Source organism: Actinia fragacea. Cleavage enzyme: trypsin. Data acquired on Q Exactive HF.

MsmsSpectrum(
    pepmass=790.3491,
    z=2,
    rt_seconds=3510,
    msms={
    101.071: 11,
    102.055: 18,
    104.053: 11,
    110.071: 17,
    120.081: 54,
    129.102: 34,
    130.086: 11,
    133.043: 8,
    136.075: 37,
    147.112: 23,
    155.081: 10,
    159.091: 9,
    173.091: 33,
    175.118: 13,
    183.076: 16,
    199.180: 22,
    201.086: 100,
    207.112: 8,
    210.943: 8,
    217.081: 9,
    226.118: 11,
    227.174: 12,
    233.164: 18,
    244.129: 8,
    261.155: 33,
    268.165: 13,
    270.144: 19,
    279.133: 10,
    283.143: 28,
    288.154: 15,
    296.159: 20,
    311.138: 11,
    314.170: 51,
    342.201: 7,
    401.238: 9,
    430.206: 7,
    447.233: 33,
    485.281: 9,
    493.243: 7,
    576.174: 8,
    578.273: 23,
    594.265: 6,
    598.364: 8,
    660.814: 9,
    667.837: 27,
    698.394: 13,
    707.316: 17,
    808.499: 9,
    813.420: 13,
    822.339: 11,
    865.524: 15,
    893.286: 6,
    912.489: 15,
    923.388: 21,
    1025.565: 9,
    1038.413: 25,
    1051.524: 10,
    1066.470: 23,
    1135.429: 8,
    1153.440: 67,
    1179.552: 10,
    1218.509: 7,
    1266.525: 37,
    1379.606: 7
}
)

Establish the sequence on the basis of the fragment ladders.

Precursor neutral mass is 1578.684 Da (m/z 790.3491, charge state 2+).

Beginning at water plus a proton (19.018), read the y ions from the C-terminus:
y1 147.112: +128.094 = K
y2 261.155: +114.043 = N
y3 447.233: +186.078 = W
y4 578.273: +131.040 = M
y5 707.316: +129.043 = E
y6 822.339: +115.023 = D
y7 923.388: +101.049 = T
y8 1038.413: +115.025 = D
y9 1153.440: +115.027 = D
y10 1266.525: +113.085 = L/I
y11 1379.606: +113.081 = L/I
From: last y ion; to: whole peptide (MH+); difference: 200.08 = possibly A + E (order not shown)

For the b series, read from the N-terminus and start from a proton (1.007):
b2 201.086: +200.079 = possibly A + E (order not shown)
b3 314.170: +113.084 = L/I

These singly charged ions give only part of the sequence: (200.079 Da)LLDDTDEMWNK. L is written for L/I.

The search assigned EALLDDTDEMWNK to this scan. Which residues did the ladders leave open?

EA weighs 200.080, for the gap of 200.079.
Its calculated mass is 1578.687 Da, and the precursor gives 1578.684.

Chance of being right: 99%
Labelled peaks: {"y1+": 147.112, "y2+": 261.155, "y3+": 447.233, "y4+": 578.273, "y5+": 707.316, "y6+": 822.339, "y7+": 923.388, "y8+": 1038.413, "y9+": 1153.440, "y10+": 1266.525, "y11+": 1379.606, "b2+": 201.086, "b3+": 314.170, "y1-H2O+": 129.102, "y1-NH3+": 130.086, "y2-NH3+": 244.129, "y3-NH3+": 430.206, "y9-H2O+": 1135.429, "b2-H2O+": 183.076, "b3-H2O+": 296.159, "a1+": 102.055, "a2+": 173.091, "LL-CO internal": 199.180, "DT internal": 217.081, "LL internal": 227.174, "LLD internal": 342.201, "imm M": 104.053, "imm W": 159.091}